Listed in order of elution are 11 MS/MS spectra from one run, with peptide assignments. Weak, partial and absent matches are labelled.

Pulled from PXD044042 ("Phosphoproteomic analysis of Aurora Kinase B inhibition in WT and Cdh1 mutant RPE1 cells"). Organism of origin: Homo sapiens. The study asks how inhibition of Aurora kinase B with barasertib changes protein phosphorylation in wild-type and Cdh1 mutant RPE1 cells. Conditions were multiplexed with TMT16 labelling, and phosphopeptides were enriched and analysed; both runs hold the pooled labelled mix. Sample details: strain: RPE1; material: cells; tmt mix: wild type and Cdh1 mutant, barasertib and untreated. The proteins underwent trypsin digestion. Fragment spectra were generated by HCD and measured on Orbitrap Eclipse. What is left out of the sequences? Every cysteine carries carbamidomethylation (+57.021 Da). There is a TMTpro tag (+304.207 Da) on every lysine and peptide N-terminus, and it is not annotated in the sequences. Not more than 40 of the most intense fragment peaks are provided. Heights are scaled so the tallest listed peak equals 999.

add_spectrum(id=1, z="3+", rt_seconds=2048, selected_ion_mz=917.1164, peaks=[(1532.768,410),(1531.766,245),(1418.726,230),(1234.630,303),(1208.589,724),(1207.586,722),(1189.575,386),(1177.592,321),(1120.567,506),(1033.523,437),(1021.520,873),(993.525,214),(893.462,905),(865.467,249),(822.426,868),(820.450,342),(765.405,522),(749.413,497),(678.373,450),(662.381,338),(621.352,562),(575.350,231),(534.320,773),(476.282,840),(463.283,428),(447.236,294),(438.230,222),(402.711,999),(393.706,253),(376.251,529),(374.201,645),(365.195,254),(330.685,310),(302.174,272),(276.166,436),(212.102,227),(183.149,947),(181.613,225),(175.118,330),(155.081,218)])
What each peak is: 175.118 = y1, 276.166 = y2, 476.282 = y4, 575.350 = y5, 662.381 = y6, 749.413 = y7, 820.450 = y8, 376.251 = b1, 463.283 = b2, 534.320 = b3, 621.352 = b4, 678.373 = b5, 765.405 = b6, 822.426 = b7, 893.462 = b8, 1021.520 = b9, 1234.630 = b12, 1033.523 = y11-H3PO4, 1120.567 = y12-H3PO4, 1207.586 = y13-H3PO4, 1531.766 = y17-H3PO4, 865.467 = a8, 993.525 = a9, 155.081 = internal GP, 212.102 = internal GGP, 1208.589 = y13-H3PO4 isotope, 1532.768 = y17-H3PO4 isotope
Proposed peptides: {"ASASGSGAQVGGPISSGSS[+79.9663]ASSVTVTR": "low", "ASASGSGAQVGGPISSGS[+79.9663]SASSVTVTR": "very low"}
From protein: Prelamin-A/C (LMNA, P02545)

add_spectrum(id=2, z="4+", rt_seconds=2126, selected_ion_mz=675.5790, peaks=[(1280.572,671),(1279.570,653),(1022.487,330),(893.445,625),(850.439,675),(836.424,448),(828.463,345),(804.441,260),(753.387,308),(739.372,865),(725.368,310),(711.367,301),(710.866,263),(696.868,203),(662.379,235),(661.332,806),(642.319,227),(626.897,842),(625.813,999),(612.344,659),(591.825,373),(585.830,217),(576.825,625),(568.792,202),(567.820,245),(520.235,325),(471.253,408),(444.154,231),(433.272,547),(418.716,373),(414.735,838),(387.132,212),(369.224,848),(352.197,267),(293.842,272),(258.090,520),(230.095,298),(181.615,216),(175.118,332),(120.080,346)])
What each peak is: 175.118 = y1, 369.224 = y3, 642.319 = y6, 739.372 = y7, 836.424 = y8, 418.716 = y8²⁺, 893.445 = y9, 1022.487 = y10, 1279.570 = y12, 568.792 = b8²⁺, 625.813 = b9²⁺, 661.332 = b10²⁺, 710.866 = b11²⁺, 352.197 = y3-NH3, 828.463 = b6-H3PO4, 414.735 = b6-H3PO4²⁺, 576.825 = b9-H3PO4²⁺, 612.344 = b10-H3PO4²⁺, 230.095 = internal PC-CO, 258.090 = internal PC, 387.132 = internal PCE, 444.154 = internal PCEG, 711.367 = b11²⁺ isotope, 1280.572 = y12 isotope
Proposed peptides: {"RPGGSS[+79.9663]PLNAVPCEGPPGSEPPR": "medium", "RPGGS[+79.9663]SPLNAVPCEGPPGSEPPR": "very low"}
From protein: Protein PRRC2A (PRRC2A, P48634)

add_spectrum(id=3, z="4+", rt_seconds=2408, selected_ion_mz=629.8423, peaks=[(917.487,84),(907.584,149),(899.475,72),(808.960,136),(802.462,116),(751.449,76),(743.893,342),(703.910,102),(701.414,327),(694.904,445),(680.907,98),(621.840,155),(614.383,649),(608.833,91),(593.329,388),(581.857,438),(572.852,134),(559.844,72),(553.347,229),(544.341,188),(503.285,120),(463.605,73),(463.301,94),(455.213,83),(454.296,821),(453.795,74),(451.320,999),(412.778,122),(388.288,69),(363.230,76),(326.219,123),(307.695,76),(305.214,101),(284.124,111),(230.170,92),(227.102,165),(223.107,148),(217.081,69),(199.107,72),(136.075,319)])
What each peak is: 451.320 = y1, 614.383 = y2, 307.695 = y2²⁺, 701.414 = y3, 802.462 = y4, 917.487 = y5, 412.778 = b2²⁺, 503.285 = b3²⁺, 743.893 = b8²⁺, 899.475 = y5-H2O, 907.584 = b3-H3PO4, 454.296 = b3-H3PO4²⁺, 553.347 = b5-H3PO4²⁺, 593.329 = b5-H2O²⁺, 581.857 = b6-H3PO4²⁺, 621.840 = b6-H2O²⁺, 694.904 = b8-H3PO4²⁺, 751.449 = b9-H3PO4²⁺, 808.960 = b10-H3PO4²⁺, 199.107 = internal PT, 217.081 = internal DT, 227.102 = internal PE, 284.124 = internal GPE, 455.213 = internal PELD, 136.075 = Imm-Y, 305.214 = cleaved tag
Proposed peptides: {"SKT[+79.9663]PTGPELDTSYK": "fairly high", "S[+79.9663]KTPTGPELDTSYK": "very low"}
From protein: Nesprin-1 (SYNE1, Q8NF91)

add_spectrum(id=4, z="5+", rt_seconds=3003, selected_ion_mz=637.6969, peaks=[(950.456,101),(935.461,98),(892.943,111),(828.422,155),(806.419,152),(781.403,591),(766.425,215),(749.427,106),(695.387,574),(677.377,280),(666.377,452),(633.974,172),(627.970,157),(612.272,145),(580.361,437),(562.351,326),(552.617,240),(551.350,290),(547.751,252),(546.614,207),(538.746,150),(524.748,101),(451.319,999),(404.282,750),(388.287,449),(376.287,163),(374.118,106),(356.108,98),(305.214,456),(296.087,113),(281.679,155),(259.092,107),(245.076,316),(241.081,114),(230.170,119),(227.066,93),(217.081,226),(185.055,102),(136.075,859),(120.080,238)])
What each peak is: 451.319 = y1, 580.361 = y2, 695.387 = y3, 766.425 = y4, 404.282 = b1, 551.350 = b2, 666.377 = b3, 781.403 = b4, 562.351 = y2-H2O, 281.679 = y2-H2O²⁺, 677.377 = y3-H2O, 828.422 = b9-H3PO4²⁺, 892.943 = b10-H3PO4²⁺, 950.456 = b11-H3PO4²⁺, 376.287 = a1, 217.081 = internal DE-CO, 227.066 = internal DE-H2O, 241.081 = internal EE-H2O, 245.076 = internal DE, 259.092 = internal EE, 356.108 = internal EDE-H2O, 374.118 = internal EDE, 806.419 = internal DEKE, 120.080 = Imm-F, 136.075 = Imm-Y, 305.214 = cleaved tag
Proposed peptides: {"VFDDES[+79.9663]DEKEDEEYADEK": "high"}
From protein: 17S U2 SnRNP complex component HTATSF1 (HTATSF1, O43719)

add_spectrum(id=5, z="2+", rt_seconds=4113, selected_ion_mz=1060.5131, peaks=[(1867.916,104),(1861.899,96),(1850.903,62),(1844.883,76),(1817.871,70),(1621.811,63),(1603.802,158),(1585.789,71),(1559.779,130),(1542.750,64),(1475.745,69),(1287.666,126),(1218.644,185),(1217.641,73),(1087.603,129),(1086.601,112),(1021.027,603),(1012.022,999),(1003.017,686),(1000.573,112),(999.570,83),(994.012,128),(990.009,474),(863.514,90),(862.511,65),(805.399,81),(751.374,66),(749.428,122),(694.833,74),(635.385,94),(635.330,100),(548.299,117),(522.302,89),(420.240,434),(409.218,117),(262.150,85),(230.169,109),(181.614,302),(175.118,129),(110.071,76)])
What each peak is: 175.118 = y1, 262.150 = y2, 409.218 = y3, 522.302 = y4, 635.385 = y5, 749.428 = y6, 862.511 = y7, 999.570 = y8, 1086.601 = y9, 1217.641 = y10, 420.240 = b1, 548.299 = b2, 635.330 = b3, 805.399 = b5-H3PO4, 110.071 = Imm-H, 1087.603 = y9 isotope
Proposed peptides: {"DQSTS[+79.9663]MSHINLLFSR": "low", "DQST[+79.9663]SMSHINLLFSR": "low"}
From protein: Protein FAM171A1 (FAM171A1, Q5VUB5)

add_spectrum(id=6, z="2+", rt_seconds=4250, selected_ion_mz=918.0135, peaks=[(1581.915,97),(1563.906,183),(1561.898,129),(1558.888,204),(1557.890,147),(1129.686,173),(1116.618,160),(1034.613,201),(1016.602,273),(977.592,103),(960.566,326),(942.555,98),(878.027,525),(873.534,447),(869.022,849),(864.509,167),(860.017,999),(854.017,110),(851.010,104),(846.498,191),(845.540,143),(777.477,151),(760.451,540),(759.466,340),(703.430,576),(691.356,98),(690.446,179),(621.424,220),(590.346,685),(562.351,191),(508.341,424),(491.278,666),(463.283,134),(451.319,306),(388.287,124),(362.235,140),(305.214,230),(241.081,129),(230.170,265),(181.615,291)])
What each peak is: 451.319 = y1, 508.341 = y2, 621.424 = y3, 362.235 = b1, 491.278 = b2, 590.346 = b3, 703.430 = b4, 760.451 = b5, 873.534 = b6, 960.566 = b7, 690.446 = y4-H3PO4, 777.477 = y5-H3PO4, 864.509 = y6-H3PO4, 977.592 = y7-H3PO4, 1034.613 = y8-H3PO4, 942.555 = b7-H2O, 1116.618 = b9-H3PO4, 463.283 = a2, 562.351 = a3, 845.540 = a6, 869.022 = parent-H3PO4²⁺, 305.214 = cleaved tag
Proposed peptides: {"GEVLGLSSS[+79.9663]LGK": "fairly high", "GEVLGLSS[+79.9663]SLGK": "very low"}
From protein: BLOC-3 complex member HPS4 (HPS4, Q9NQG7)

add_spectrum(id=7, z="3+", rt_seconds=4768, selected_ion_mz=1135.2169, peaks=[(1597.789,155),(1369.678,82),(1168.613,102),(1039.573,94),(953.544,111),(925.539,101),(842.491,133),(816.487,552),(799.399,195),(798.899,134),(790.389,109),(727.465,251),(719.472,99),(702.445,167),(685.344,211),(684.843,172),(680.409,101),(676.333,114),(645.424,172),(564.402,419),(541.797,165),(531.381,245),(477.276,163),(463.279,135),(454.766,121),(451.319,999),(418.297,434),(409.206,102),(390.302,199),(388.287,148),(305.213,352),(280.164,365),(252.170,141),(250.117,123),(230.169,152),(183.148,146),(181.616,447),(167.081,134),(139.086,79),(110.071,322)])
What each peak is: 451.319 = y1, 564.402 = y2, 727.465 = y3, 842.491 = y4, 418.297 = b1, 531.381 = b2, 645.424 = b3, 702.445 = b4, 816.487 = b5, 953.544 = b6, 477.276 = b6²⁺, 541.797 = b7²⁺, 684.843 = b10²⁺, 798.899 = b12²⁺, 1039.573 = y6-CH4SO, 1168.613 = y7-CH4SO, 676.333 = b10-NH3²⁺, 790.389 = b12-NH3²⁺, 390.302 = a1, 110.071 = Imm-H, 305.213 = cleaved tag, 685.344 = b10²⁺ isotope, 799.399 = b12²⁺ isotope
Proposed peptides: {"LLNGNHENGDLDPTS[+79.9663]PLENM[+15.9949]DYIK": "fairly high", "LLNGNHENGDLDPT[+79.9663]SPLENM[+15.9949]DYIK": "very low"}
From protein: Activating transcription factor 7-interacting protein 1 (ATF7IP, Q6VMQ6)

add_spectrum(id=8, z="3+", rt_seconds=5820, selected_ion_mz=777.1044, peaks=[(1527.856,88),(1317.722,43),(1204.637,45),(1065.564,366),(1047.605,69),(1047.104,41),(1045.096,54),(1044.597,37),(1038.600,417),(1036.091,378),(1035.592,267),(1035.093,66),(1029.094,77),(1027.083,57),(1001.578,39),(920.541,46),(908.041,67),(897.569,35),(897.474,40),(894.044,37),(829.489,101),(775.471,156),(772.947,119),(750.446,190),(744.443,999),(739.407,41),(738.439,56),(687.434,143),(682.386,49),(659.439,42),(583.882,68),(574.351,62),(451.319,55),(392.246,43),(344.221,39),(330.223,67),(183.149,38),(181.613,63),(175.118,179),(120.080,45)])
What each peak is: 175.118 = y1, 682.386 = y6, 739.407 = y7, 897.474 = y9, 1065.564 = y11, 772.947 = y15²⁺, 829.489 = y16²⁺, 392.246 = b1, 1204.637 = y12-NH3, 1317.722 = y13-NH3, 1527.856 = y15-NH3, 920.541 = y18-H3PO4²⁺, 574.351 = b3-H3PO4, 687.434 = b4-H3PO4, 897.569 = b6-H3PO4, 583.882 = b8-H3PO4²⁺, 775.471 = b13-H3PO4²⁺, 908.041 = b16-H3PO4²⁺, 744.443 = parent-H3PO4³⁺
Proposed peptides: {"SLS[+79.9663]LPILRPAGTGPPALER": "high"}
From protein: Pleckstrin homology domain-containing family G member 5 (PLEKHG5, O94827)

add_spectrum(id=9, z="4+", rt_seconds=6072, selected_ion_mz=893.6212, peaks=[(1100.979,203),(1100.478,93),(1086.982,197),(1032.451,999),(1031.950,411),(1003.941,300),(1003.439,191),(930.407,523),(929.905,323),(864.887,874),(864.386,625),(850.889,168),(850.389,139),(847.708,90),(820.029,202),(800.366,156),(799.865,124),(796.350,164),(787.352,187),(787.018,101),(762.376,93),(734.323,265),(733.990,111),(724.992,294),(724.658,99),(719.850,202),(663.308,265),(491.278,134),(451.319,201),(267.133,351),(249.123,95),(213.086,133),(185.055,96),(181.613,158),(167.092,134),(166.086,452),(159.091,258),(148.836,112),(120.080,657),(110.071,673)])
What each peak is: 166.086 = y1, 267.133 = y2, 491.278 = b2, 663.308 = b8²⁺, 719.850 = b9²⁺, 799.865 = b10²⁺, 864.386 = b11²⁺, 929.905 = b12²⁺, 1003.439 = b13²⁺, 1031.950 = b14²⁺, 1100.478 = b15²⁺, 733.990 = b15³⁺, 249.123 = y2-H2O, 110.071 = Imm-H, 120.080 = Imm-F, 159.091 = Imm-W, 734.323 = b15³⁺ isotope, 800.366 = b10²⁺ isotope, 864.887 = b11²⁺ isotope, 930.407 = b12²⁺ isotope, 1003.941 = b13²⁺ isotope, 1032.451 = b14²⁺ isotope, 1100.979 = b15²⁺ isotope
Proposed peptides: {"GEERPYCEICEMFGHWATNCNDDETF": "fairly high"}
From protein: CAP-Gly domain-containing linker protein 1 (CLIP1, P30622)

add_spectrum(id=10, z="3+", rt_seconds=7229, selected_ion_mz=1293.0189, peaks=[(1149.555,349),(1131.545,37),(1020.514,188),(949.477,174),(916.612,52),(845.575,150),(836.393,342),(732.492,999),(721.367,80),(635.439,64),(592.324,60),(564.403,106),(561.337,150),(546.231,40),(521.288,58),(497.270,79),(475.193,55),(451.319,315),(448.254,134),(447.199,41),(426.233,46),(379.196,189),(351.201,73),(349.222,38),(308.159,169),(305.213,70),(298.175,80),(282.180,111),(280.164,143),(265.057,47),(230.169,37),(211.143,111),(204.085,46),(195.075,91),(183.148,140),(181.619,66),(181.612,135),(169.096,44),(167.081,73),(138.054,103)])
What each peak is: 451.319 = y1, 564.403 = y2, 635.439 = y3, 732.492 = y4, 845.575 = y5, 916.612 = y6, 521.288 = b2, 592.324 = b3, 721.367 = b4, 836.393 = b5, 949.477 = b6, 1020.514 = b7, 1149.555 = b8, 1131.545 = b8-H2O, 169.096 = internal AP, 183.148 = internal PL-CO, 211.143 = internal PL, 265.057 = internal PS[+79.9663], 280.164 = internal PLS-H2O, 282.180 = internal APL, 298.175 = internal PLS, 426.233 = internal PLSQ, 475.193 = internal PS[+79.9663]PL, 497.270 = internal PLSQA, 546.231 = internal PS[+79.9663]PLA, 305.213 = cleaved tag
Proposed peptides: {"SEAEDLAEPLSSTEGVAPLSQAPS[+79.9663]PLAIPAIK": "low", "SEAEDLAEPLSSTEGVAPLS[+79.9663]QAPSPLAIPAIK": "very low", "SEAEDLAEPLS[+79.9663]STEGVAPLSQAPSPLAIPAIK": "very low", "SEAEDLAEPLSS[+79.9663]TEGVAPLSQAPSPLAIPAIK": "very low"}
From protein: Nuclear factor related to kappa-B-binding protein (NFRKB, Q6P4R8)

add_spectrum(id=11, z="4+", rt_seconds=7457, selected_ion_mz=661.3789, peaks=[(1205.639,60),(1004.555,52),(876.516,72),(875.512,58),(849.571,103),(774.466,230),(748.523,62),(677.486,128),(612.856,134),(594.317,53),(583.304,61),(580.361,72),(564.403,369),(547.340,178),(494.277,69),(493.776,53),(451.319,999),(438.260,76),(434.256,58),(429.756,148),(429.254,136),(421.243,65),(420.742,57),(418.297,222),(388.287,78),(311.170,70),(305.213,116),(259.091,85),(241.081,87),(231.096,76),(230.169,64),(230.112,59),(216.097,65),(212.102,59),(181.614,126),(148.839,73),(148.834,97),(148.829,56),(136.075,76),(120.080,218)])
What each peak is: 451.319 = y1, 564.403 = y2, 677.486 = y3, 748.523 = y4, 849.571 = y5, 418.297 = b1, 547.340 = b2, 774.466 = b4, 875.512 = b5, 1004.555 = b6, 212.102 = internal TQ-H2O, 216.097 = internal NT, 230.112 = internal TQ, 231.096 = internal TE, 241.081 = internal EE-H2O, 259.091 = internal EE, 120.080 = Imm-F, 305.213 = cleaved tag
Proposed peptides: {"IENLTEEAFNTQVTALIK": "high"}
From protein: Nardilysin (NRDC, O43847)